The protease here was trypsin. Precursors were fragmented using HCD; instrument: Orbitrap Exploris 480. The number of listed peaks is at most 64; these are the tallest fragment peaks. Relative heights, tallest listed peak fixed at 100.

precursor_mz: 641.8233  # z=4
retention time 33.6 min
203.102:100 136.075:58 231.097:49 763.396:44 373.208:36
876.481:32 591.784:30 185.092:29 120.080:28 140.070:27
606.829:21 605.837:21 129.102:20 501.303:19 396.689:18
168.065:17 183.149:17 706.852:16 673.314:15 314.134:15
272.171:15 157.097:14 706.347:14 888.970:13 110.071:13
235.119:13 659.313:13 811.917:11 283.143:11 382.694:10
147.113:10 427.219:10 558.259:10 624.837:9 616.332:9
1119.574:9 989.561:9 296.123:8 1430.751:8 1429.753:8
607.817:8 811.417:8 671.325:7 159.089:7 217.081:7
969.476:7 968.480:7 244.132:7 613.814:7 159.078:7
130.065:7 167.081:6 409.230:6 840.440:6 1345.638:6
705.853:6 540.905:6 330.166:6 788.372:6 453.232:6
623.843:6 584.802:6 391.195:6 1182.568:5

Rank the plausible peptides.
TEPSEIMPHIYNYLIFDKPEK (prob. 0.99)

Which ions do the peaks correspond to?
y1 +K	147.113
y3 +PE	373.208
y4 +K	501.303
y5 +D	616.332
y6 +F	763.396
y7 +I	876.481
y8 +L	989.561
y11 +YNY	1429.753
y13^2+ +HI	840.440
y14^2+ +P	888.970
b2 +TE	231.097
y1-H2O	129.102
y10-H2O^2+	624.837
y11-NH3^2+	706.852
a2	203.102
internal PS-CO	157.097
internal PS-H2O	167.081
internal PS	185.092
internal SE	217.081
internal PH	235.119
internal EPS-H2O	296.123
internal EPS	314.134
internal SEI	330.166
internal IYN	391.195
internal PSEI	427.219
internal PSEIM	558.259
internal PHIYNY	788.372
Imm-H	110.071
Imm-F	120.080
Imm-Y	136.075
y11 M+1	1430.751

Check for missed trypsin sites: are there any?
None were missed.

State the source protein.
LINE-1 retrotransposable element ORF2 protein (O00370), residues 902 to 922.